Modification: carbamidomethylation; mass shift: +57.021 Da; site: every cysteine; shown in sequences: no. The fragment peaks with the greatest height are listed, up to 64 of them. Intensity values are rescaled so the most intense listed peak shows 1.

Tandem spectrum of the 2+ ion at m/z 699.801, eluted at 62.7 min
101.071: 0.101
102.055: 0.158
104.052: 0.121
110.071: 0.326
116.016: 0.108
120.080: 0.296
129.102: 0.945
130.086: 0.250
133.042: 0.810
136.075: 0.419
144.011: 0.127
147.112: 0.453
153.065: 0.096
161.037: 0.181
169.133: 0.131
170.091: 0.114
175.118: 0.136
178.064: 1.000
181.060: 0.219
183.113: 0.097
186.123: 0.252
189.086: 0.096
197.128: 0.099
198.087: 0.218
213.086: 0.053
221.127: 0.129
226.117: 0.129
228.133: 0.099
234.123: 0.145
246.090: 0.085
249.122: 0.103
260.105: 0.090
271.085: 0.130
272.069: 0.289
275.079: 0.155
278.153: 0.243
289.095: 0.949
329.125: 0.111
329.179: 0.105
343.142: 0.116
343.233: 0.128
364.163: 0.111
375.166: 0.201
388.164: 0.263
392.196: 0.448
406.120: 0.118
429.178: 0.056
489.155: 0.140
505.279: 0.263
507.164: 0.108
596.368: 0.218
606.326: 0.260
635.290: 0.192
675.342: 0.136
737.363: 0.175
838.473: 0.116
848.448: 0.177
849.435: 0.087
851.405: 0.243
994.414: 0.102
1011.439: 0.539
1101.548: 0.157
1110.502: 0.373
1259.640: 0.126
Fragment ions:
mz,ion
101.07,immonium Q
104.05,immonium M
129.10,y1-H2O
130.09,y1-NH3
133.04,a1
147.11,y1
228.13,int. QV
246.09,int. NM
260.11,int. VC
271.09,b2-H2O
272.07,b2-NH3
275.08,int. CN
278.15,y2
289.10,b2
329.18,int. TLN
375.17,y3-NH3
388.16,b3
392.20,y3
406.12,int. CNM
505.28,y4
507.16,int. CNMT
606.33,y5
737.36,y6
851.41,y7
994.41,y8-NH3
1011.44,y8
1110.50,y9
Matches:
1. CQVCNMTLNMK (99%)
Modified residues: only the fixed ones; Monoisotopic mass: 1397.5924 Da; Share of listed intensity explained: 55%; Bond coverage: 9 of 10; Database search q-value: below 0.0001; Organism: Mytilus edulis; Residues whose order the peaks leave open: C1-Q2

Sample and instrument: The material is from Mytilus edulis. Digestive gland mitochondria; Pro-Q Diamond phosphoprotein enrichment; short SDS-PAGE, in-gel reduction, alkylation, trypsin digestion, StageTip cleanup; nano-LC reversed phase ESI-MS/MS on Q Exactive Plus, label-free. Recorded for this sample: material: digestive gland mitochondria; extract: phosphoprotein enrichment; treatment: hypoxia-reoxygenation (10 min anoxia, 15 min reoxygenation). Digestion of the proteins employed trypsin.